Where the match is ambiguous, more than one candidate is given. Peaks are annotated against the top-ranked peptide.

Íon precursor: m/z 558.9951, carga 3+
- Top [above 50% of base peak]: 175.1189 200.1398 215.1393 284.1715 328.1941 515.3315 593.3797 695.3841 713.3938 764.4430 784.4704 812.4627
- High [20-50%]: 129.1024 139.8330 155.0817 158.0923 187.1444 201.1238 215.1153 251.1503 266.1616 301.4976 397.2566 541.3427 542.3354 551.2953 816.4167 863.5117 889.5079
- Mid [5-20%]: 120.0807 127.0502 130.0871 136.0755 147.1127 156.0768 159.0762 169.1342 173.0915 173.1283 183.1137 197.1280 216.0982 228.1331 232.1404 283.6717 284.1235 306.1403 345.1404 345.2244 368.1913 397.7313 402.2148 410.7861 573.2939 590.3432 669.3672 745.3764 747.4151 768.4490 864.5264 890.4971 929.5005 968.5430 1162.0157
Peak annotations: y1 147.1127, y2 284.1715, y3 397.2566, y5 593.3797, y7 764.4430, y8 863.5117, b2 159.0762, b4 402.2148, b7 713.3938, b8 812.4627, b10 968.5430, y1-H2O 129.1024, y1-NH3 130.0871, y2-H2O 266.1616, y7-NH3 747.4151, b7-H2O 695.3841, b8-H2O^2 397.7313, a8 784.4704, VGNP internal 368.1913
Top hit: GTSRPITVVGNPVLHK - 99%
Modifications: none | Formula: C74H127N23O21 | Calculated mass: 1673.9577 Da | Share of listed intensity explained: 38% | Bond coverage: 10 of 15 | Organism: Streptomyces peucetius | Neutral mass: 1673.963 Da | Residues whose order the peaks leave open: G1-T2, S3-R4, P5-T7, P12-V13

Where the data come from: Biological source: Streptomyces peucetius subsp. caesius. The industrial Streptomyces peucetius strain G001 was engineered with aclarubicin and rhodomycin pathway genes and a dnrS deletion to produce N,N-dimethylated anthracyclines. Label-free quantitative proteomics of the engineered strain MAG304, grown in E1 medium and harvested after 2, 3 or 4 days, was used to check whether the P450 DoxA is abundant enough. Protease for the digest: trypsin. MS instrument: Q Exactive HF | fragmentation: HCD.